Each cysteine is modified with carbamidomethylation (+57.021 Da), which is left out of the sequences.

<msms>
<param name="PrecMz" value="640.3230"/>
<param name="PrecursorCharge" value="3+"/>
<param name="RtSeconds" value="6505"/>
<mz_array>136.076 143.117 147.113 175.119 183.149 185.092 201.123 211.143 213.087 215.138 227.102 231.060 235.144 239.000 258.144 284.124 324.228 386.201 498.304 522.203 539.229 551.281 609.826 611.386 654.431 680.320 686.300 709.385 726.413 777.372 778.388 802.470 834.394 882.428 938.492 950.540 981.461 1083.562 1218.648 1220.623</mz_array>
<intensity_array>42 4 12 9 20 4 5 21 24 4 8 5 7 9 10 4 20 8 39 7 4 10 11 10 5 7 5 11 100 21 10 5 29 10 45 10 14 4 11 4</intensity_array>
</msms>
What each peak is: y1 147.113; int(DP-CO) 185.092; int(DP) 213.087; int(PE) 227.102; y2-NH3 258.144; int(GPE) 284.124; y3-H2O 386.201; b4 498.304; y4 551.281; b5 611.386; y5 680.320; b6-NH3 709.385; b6 726.413; y6 777.372; y7 834.394; b8 938.492; y8 981.461
Best candidate: RIIDLDPDFGPEFEQK 0.99
PTMs: none
Formula: C87H131N21O28
Theoretical neutral mass: 1917.9472 Da
Precursor error: -0.0 ppm
Explained intensity: 61%
Cleavages seen: 9 of 15
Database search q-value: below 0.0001
Protein match: Protein HTATIP2 (MEDL_58837, A0A8S3UWW6)
Residues: 97-112
Protein's organism: Mytilus edulis
Precursor neutral mass: 1917.947 Da

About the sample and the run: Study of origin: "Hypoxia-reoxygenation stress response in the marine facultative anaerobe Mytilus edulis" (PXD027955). The sample was obtained from Mytilus edulis. Sample details: material: digestive gland mitochondria; extract: phosphoprotein enrichment; treatment: hypoxia-reoxygenation (10 min anoxia, 15 min reoxygenation). The protease used was trypsin. Instrument: Q Exactive.